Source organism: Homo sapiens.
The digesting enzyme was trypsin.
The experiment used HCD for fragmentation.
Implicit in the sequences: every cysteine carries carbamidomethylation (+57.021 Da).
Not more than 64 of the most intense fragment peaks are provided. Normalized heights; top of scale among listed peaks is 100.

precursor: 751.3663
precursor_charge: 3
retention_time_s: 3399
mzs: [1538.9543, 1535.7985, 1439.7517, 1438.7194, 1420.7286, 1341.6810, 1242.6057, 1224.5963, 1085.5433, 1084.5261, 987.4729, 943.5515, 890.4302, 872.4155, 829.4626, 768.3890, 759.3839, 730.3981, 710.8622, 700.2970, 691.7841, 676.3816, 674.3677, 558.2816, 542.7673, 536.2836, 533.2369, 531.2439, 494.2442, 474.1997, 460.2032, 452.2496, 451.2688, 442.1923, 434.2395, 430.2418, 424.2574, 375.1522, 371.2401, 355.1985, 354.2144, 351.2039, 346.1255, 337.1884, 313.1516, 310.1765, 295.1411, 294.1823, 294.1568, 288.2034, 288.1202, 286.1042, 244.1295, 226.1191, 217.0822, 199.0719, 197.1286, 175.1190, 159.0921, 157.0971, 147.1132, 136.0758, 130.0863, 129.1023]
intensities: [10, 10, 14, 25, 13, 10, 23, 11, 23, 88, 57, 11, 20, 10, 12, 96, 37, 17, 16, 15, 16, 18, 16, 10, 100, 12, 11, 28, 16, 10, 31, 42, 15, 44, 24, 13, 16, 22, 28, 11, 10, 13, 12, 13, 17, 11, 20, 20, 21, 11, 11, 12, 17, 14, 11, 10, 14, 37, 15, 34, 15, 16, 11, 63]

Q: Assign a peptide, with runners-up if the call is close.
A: (carb)-ISSEAWPPVGTPPSSESEPVR, 99%

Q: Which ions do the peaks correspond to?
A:
y10++: 542.77
y15++: 768.39
y10: 1084.53
a1: 129.10
y9: 987.47
b4-H2O: 442.19
int. PPVGT: 452.25
y15-H2O++: 759.38
y1: 175.12
b1: 157.10
b4: 460.20
y3: 371.24
b5: 531.24
y14: 1438.72
y12: 1242.61
int. SSEA: 375.15
y5++: 294.16
int. PPV: 294.18
y8: 890.43
b3-H2O: 313.15
b2: 244.13
y14-H2O++: 710.86
y9++: 494.24
immonium W: 159.09
int. PV: 197.13
b2-H2O: 226.12
int. PPVG: 351.20
int. ESE: 346.13
int. PVGT: 355.20
int. SEA: 288.12
int. SE: 217.08
y12-H2O: 1224.60
y3-NH3: 354.21
int. SEAW: 474.20
int. SE-H2O: 199.07
y13: 1341.68
y8-H2O: 872.42

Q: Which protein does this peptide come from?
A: Hematopoietic lineage cell-specific protein (HCLS1, P14317), residues 298 to 318.